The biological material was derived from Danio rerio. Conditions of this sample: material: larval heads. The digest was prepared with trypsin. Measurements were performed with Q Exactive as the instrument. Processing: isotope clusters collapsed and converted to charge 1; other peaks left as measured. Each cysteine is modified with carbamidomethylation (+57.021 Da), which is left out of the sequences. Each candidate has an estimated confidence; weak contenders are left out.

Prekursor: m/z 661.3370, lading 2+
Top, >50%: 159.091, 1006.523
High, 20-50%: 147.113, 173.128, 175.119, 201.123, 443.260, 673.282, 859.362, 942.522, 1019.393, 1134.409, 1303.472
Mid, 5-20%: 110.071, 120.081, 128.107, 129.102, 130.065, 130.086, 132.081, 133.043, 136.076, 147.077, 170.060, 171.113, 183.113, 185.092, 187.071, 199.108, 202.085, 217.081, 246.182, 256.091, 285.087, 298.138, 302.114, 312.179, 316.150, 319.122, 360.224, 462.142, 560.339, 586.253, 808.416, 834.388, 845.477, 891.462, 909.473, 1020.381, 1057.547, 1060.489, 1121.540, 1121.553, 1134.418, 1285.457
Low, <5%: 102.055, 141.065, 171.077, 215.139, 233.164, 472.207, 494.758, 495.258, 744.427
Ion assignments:
mz,ion
1006.523,y9
173.128,a2
201.123,b2
942.522,y9-CH4SO
147.113,y1
298.138,b3-H2O
183.113,b2-H2O
129.102,y1-H2O
909.473,y8
130.086,y1-NH3
891.462,y8-H2O
808.416,y7
845.477,y8-CH4SO
1057.547,y10-CH4SO
1121.553,y10
360.224,y3
246.182,y2
316.150,b3
560.339,y5
744.427,y7-CH4SO
495.258,y9-H2O++ M+1
494.758,y9-H2O++
Possible sequences:
* VTDPTM(ox)TSLNVK (confidence 99%)
Mods: oxidation on M6
Theoretical neutral mass: 1320.6595 Da
Mass error: -0.1 ppm
Backbone bonds with an ion: 8 of 11
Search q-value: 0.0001
From protein: Collagen alpha-1(XII) chain (col12a1b, A0A8M6YUY1)
Order not fixed by the main ion series: V1-T2, M6-T7, S8-L9